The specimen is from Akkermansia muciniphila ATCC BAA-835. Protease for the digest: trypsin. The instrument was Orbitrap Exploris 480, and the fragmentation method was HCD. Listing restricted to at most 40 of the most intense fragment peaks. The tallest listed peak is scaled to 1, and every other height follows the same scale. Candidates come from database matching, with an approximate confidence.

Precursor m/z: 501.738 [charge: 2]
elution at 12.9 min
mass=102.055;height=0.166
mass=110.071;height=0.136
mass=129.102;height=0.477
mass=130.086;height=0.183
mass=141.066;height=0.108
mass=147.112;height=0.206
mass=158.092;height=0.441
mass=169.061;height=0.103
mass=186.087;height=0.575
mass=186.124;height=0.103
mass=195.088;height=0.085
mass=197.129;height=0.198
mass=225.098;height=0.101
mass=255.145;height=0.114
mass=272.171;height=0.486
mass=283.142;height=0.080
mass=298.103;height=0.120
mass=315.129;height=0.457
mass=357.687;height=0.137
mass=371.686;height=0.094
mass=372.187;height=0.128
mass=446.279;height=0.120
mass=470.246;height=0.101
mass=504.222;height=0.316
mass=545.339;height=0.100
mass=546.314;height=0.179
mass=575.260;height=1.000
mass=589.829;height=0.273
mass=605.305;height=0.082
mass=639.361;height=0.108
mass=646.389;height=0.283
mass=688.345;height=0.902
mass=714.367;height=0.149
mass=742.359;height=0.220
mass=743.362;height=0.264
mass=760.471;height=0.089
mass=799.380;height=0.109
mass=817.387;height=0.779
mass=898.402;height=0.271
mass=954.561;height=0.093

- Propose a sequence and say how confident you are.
  NAEIACEPR (confidence 0.99)

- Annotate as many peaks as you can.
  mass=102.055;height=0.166 [imm. E]
mass=110.071;height=0.136 [n/a]
mass=129.102;height=0.477 [n/a]
mass=130.086;height=0.183 [n/a]
mass=141.066;height=0.108 [n/a]
mass=147.112;height=0.206 [n/a]
mass=158.092;height=0.441 [a2]
mass=169.061;height=0.103 [b2-NH3]
mass=186.087;height=0.575 [b2]
mass=186.124;height=0.103 [n/a]
mass=195.088;height=0.085 [n/a]
mass=197.129;height=0.198 [n/a]
mass=225.098;height=0.101 [n/a]
mass=255.145;height=0.114 [y2-NH3]
mass=272.171;height=0.486 [y2]
mass=283.142;height=0.080 [n/a]
mass=298.103;height=0.120 [b3-NH3]
mass=315.129;height=0.457 [b3]
mass=357.687;height=0.137 [n/a]
mass=371.686;height=0.094 [n/a]
mass=372.187;height=0.128 [n/a]
mass=446.279;height=0.120 [n/a]
mass=470.246;height=0.101 [n/a]
mass=504.222;height=0.316 [y4]
mass=545.339;height=0.100 [n/a]
mass=546.314;height=0.179 [n/a]
mass=575.260;height=1.000 [y5]
mass=589.829;height=0.273 [n/a]
mass=605.305;height=0.082 [n/a]
mass=639.361;height=0.108 [n/a]
mass=646.389;height=0.283 [n/a]
mass=688.345;height=0.902 [y6]
mass=714.367;height=0.149 [n/a]
mass=742.359;height=0.220 [n/a]
mass=743.362;height=0.264 [n/a]
mass=760.471;height=0.089 [n/a]
mass=799.380;height=0.109 [y7-H2O]
mass=817.387;height=0.779 [y7]
mass=898.402;height=0.271 [n/a]
mass=954.561;height=0.093 [n/a]

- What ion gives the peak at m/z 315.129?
  The m/z 315.129 peak is b3, meaning the first 3 residues (NAE), charge 1+.